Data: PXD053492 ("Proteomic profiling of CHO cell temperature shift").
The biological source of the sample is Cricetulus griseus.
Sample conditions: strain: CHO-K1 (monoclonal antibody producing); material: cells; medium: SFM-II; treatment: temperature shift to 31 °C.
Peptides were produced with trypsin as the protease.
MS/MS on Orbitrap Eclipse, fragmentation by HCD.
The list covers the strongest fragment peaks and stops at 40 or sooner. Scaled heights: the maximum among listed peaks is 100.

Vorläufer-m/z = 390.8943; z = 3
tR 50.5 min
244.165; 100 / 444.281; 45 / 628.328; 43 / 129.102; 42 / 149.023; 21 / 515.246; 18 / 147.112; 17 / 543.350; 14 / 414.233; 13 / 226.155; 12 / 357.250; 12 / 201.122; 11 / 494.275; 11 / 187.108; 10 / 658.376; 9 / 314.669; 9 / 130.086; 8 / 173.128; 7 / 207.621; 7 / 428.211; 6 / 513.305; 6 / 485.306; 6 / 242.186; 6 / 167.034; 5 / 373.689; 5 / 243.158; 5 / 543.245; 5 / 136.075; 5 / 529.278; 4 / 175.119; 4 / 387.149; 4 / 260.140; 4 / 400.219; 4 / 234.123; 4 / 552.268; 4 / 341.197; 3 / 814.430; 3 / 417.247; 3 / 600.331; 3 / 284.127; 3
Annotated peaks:
147.11: y1 +K
244.17: y2 +P
357.25: y3 +L
444.28: y4 +S
543.35: y5 +V
658.38: y6 +D
242.19: b2 +IK
414.23: b4 +GD
207.62: b4^2
513.31: b5 +V
628.33: b6 +D
314.67: b6^2
814.43: b8 +VS
129.10: y1-18
130.09: y1-17
226.16: y2-18
485.31: a5
600.33: a6
173.13: int(SL-28)
187.11: int(VS)
201.12: int(SL)
387.15: int(GDVD)
400.22: int(KGDV)
Likeliest peptide: IKGDVDVSLPK (0.99)
Chemical formula: C52H91N13O17
Monoisotopic mass: 1169.6656 Da
Error: -3.9 ppm
Matched intensity: 78%
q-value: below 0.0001
Protein match: Neuroblast differentiation-associated protein AHNAK isoform X20 (Ahnak, A0A9J7GVT0)
Species: Cricetulus griseus
Measured neutral mass: 1169.661 Da